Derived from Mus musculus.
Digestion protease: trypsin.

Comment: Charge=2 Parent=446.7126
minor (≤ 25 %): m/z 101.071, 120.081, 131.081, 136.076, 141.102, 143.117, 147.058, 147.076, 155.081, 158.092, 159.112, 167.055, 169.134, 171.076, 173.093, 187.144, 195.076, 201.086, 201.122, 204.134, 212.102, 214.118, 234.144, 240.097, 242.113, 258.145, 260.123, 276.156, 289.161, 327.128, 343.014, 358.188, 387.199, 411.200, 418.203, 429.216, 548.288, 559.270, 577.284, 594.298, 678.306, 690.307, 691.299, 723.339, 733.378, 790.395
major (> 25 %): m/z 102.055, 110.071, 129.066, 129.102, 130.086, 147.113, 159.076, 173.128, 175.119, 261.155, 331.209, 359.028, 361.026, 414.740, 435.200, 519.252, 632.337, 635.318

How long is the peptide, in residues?
It contains 8 residues.

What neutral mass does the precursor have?
It comes to 891.411 Da, via (m/z − 1.00728) × 2.

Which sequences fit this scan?
EQSLC[Propionamide]GGK
Confidence: 0.90

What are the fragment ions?
147.113 y1
204.134 y2
261.155 y3
435.200 y4
548.288 y5
635.318 y6
129.102 y1-18
130.086 y1-17
240.097 b2-18
327.128 b3-18
102.055 a1
101.071 immonium Q